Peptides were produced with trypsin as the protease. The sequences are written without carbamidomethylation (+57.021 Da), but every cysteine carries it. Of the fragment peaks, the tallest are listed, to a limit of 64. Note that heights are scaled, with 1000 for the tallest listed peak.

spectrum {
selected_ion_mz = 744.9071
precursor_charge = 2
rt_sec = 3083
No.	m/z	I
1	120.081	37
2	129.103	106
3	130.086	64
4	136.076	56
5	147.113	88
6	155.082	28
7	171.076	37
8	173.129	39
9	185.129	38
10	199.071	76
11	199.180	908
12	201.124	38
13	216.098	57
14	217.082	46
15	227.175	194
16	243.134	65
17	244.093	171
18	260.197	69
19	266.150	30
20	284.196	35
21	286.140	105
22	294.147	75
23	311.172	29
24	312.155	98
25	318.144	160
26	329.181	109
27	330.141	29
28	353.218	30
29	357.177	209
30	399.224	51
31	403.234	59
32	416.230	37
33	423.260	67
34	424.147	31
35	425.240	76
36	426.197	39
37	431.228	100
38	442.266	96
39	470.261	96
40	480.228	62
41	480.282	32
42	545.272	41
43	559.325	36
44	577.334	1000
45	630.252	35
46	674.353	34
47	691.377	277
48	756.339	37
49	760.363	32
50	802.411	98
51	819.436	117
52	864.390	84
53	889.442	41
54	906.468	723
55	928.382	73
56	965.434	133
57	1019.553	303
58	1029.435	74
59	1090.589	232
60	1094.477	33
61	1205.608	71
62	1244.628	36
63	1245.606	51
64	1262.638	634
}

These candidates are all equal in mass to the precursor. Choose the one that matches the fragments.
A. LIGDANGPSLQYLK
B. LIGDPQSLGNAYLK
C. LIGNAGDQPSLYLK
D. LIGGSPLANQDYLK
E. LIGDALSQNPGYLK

E, namely LIGDALSQNPGYLK.

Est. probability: 99%
Peak annotations: 147.11 y1, 260.20 y2, 423.26 y3, 480.28 y4, 577.33 y5, 691.38 y6, 819.44 y7, 906.47 y8, 1019.55 y9, 1090.59 y10, 1205.61 y11, 1262.64 y12, 227.18 b2, 284.20 b3, 399.22 b4, 470.26 b5, 129.10 y1-18, 130.09 y1-17, 674.35 y6-17, 802.41 y7-17, 889.44 y8-17, 1244.63 y12-18, 1245.61 y12-17, 199.18 a2, 442.27 a5, 155.08 internal PG, 173.13 internal LS-28, 185.13 internal AL, 201.12 internal LS, 216.10 internal SQ, 244.09 internal GDA, 286.14 internal IGD, 311.17 internal LSQ-18, 318.14 internal PGY, 329.18 internal LSQ, 330.14 internal SQN, 357.18 internal IGDA, 431.23 internal PGYL, 136.08 Imm-Y
Probable co-eluting peptide: ESLETGDFEWM(+15.99)K [z=2] - 217.08 b2, 294.15 y2, 480.23 y3, 756.34 y5, 928.38 y7, 1029.44 y8